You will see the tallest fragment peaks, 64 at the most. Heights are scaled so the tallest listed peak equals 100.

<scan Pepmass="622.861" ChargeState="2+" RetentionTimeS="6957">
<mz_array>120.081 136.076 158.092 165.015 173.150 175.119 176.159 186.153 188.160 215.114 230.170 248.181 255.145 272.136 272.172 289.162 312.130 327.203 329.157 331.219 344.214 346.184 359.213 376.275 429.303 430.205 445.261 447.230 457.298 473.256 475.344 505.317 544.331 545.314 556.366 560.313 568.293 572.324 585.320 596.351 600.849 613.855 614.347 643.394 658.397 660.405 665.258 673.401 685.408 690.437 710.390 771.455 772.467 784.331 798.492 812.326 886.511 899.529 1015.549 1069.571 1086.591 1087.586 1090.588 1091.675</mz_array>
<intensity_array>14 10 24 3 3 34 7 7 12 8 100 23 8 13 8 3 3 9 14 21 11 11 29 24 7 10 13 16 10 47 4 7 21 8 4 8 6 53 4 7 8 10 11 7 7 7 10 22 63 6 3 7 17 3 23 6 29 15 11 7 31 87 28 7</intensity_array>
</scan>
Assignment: [TMT6plex]-ENVLITGGGR
P(correct): 99%
Explained intensity: 58%; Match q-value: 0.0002; Stretches of unproven order: none
Ions assigned:
230.170: tag ion
685.408: b4
572.324: b3
473.256: b2
175.119: y1
886.511: y9
359.213: b1
158.092: y1-NH3
798.492: b5
673.401: y7
544.331: a3
331.219: a1
772.467: y8
447.230: y5
329.157: y4-NH3
272.136: y3-NH3
445.261: a2
346.184: y4
614.347: precursor-NH3++
430.205: y5-NH3
613.855: precursor-H2O++
327.203: int. NVL
560.313: y6
215.114: y2-NH3
289.162: y3

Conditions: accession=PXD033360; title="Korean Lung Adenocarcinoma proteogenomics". Biological source: Homo sapiens. Sample details: material: lung tissue; clinical group: never-smoker lung adenocarcinoma without EGFR or ALK alteration; extract: tryptic peptides, high-pH reversed-phase fraction, global proteome; fraction: 13. Cleaved with trypsin. Precursors were fragmented using HCD; instrument: Q Exactive.